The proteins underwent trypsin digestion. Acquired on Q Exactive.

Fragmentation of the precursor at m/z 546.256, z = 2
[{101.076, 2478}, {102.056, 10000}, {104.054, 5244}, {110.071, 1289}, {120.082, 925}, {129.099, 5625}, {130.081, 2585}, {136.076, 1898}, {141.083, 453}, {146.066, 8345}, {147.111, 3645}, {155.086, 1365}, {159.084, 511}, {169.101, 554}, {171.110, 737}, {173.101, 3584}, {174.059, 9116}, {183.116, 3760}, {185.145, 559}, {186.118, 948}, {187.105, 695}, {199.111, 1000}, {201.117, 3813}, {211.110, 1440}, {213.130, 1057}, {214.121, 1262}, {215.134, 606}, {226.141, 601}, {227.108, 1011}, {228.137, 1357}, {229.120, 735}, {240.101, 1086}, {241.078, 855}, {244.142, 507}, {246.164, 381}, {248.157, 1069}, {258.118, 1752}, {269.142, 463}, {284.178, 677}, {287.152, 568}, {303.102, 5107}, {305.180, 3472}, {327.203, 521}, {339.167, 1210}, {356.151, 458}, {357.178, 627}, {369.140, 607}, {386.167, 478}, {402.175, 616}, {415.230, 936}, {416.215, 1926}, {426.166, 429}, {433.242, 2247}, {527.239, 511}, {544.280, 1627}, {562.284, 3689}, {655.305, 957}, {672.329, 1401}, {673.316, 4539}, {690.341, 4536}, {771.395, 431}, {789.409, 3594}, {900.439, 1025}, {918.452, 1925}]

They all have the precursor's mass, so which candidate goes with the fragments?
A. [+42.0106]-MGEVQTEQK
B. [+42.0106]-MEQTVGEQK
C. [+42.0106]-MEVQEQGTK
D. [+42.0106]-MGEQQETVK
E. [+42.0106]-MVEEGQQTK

C; [+42.0106]-MEVQEQGTK. Count of matched b and y ions: 3 for A, 5 for B, 11 for C, 3 for D and 6 for E.

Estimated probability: 99%
Peak assignments: 102.056 [E immonium], 104.054 [M immonium], 146.066 [a1], 147.111 [y1], 174.059 [b1], 229.120 [internal-EV], 248.157 [y2], 303.102 [b2], 305.180 [y3], 339.167 [internal-EVQ-H2O], 357.178 [internal-EVQ], 386.167 [internal-QEQ], 402.175 [b3], 415.230 [y4-H2O], 416.215 [y4-NH3], 433.242 [y4], 544.280 [y5-H2O], 562.284 [y5], 672.329 [y6-H2O], 673.316 [y6-NH3], 690.341 [y6], 771.395 [y7-H2O], 789.409 [y7], 900.439 [y8-H2O], 918.452 [y8]